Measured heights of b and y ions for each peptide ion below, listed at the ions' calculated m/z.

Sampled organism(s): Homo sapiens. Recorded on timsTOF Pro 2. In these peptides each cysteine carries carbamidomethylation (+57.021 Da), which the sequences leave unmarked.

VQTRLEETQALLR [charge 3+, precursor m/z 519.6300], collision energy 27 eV
MZ 288.203 INT 34.1 (y2)
MZ 364.208 INT 38.4 (b6²⁺)
MZ 401.287 INT 37.0 (y3)
MZ 428.730 INT 23.2 (b7²⁺)
MZ 472.324 INT 77.5 (y4)
MZ 479.254 INT 26.1 (b8²⁺)
MZ 543.283 INT 42.0 (b9²⁺)
MZ 598.367 INT 99.3 (b5)
MZ 600.383 INT 37.7 (y5)
MZ 614.854 INT 24.6 (y10²⁺)
MZ 665.378 INT 100.0 (y11²⁺)
MZ 701.430 INT 33.3 (y6)
MZ 727.410 INT 28.3 (b6)
MZ 729.407 INT 74.7 (y12²⁺)
MZ 830.473 INT 7.2 (y7)
MZ 856.452 INT 40.6 (b7)
MZ 957.500 INT 30.4 (b8)
MZ 959.516 INT 8.7 (y8)
MZ 1072.600 INT 25.4 (y9)

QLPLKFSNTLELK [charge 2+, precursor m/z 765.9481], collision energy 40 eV
MZ 580.382 INT 36.2 (b5)
MZ 804.446 INT 100.0 (y7)
MZ 951.515 INT 39.6 (y8)
MZ 1079.609 INT 93.1 (y9)
MZ 1289.746 INT 50.0 (y11)

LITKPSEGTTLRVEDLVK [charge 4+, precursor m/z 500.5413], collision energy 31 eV
MZ 246.181 INT 33.3 (y2)
MZ 359.265 INT 49.3 (y3)
MZ 474.292 INT 100.0 (y4)
MZ 603.335 INT 30.4 (y5)
MZ 877.488 INT 40.6 (b16²⁺)
MZ 1072.636 INT 34.8 (y9)
MZ 1359.748 INT 17.4 (y12)

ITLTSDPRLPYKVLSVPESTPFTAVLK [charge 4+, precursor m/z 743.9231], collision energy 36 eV
MZ 215.139 INT 75.2 (b2)
MZ 260.197 INT 21.1 (y2)
MZ 359.265 INT 22.0 (y3)
MZ 388.239 INT 30.3 (y7²⁺)
MZ 429.271 INT 22.0 (b4)
MZ 438.763 INT 9.2 (y8²⁺)
MZ 482.279 INT 22.9 (y9²⁺)
MZ 499.287 INT 21.1 (b9²⁺)
MZ 531.350 INT 51.4 (y5)
MZ 595.327 INT 44.0 (y11²⁺)
MZ 629.346 INT 100.0 (b11²⁺)
MZ 631.330 INT 45.9 (b6)
MZ 678.419 INT 11.9 (y6)
MZ 775.471 INT 53.2 (y7)
MZ 858.501 INT 41.3 (y16²⁺)
MZ 876.519 INT 24.8 (y8)
MZ 884.484 INT 13.8 (b8)
MZ 940.032 INT 53.2 (y17²⁺)
MZ 963.551 INT 44.9 (y9)
MZ 997.568 INT 20.2 (b9)
MZ 1005.567 INT 9.2 (b18²⁺)
MZ 1092.594 INT 34.9 (y10)
MZ 1171.678 INT 30.3 (y21²⁺)
MZ 1189.646 INT 77.1 (y11)
MZ 1257.684 INT 21.1 (b11)

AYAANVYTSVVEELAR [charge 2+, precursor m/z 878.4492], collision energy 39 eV
MZ 306.145 INT 100.0 (b3)
MZ 377.182 INT 59.2 (b4)
MZ 491.225 INT 46.0 (b5)
MZ 590.293 INT 47.4 (b6)
MZ 716.394 INT 52.6 (y6)
MZ 753.357 INT 61.9 (b7)
MZ 815.462 INT 29.0 (y7)
MZ 902.494 INT 77.6 (y8)
MZ 1139.573 INT 38.2 (b11)
MZ 1166.605 INT 85.5 (y10)
MZ 1265.674 INT 27.6 (y11)
MZ 1268.616 INT 29.0 (b12)
MZ 1379.717 INT 17.1 (y12)
MZ 1450.754 INT 15.8 (y13)

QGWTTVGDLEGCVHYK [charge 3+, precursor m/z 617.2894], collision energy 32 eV
MZ 372.167 INT 14.1 (b3)
MZ 447.235 INT 100.0 (y3)
MZ 589.269 INT 64.1 (y10²⁺)
MZ 763.356 INT 12.8 (y6)
MZ 892.398 INT 66.7 (y7)
MZ 1005.482 INT 12.8 (y8)

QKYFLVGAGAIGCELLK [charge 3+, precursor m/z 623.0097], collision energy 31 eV
MZ 373.281 INT 43.8 (y3)
MZ 420.224 INT 67.1 (b3)
MZ 454.255 INT 57.5 (b8²⁺)
MZ 502.324 INT 47.9 (y4)
MZ 518.285 INT 47.9 (b10²⁺)
MZ 662.354 INT 39.7 (y5)
MZ 680.377 INT 31.5 (b5)
MZ 719.376 INT 100.0 (y6)
MZ 832.460 INT 83.5 (y7)
MZ 903.497 INT 19.2 (y8)
MZ 960.518 INT 28.8 (y9)
MZ 964.525 INT 34.3 (b9)
MZ 1035.562 INT 37.0 (b10)
MZ 1088.577 INT 15.1 (y11)
MZ 1187.645 INT 80.8 (y12)
MZ 1494.741 INT 13.7 (b14)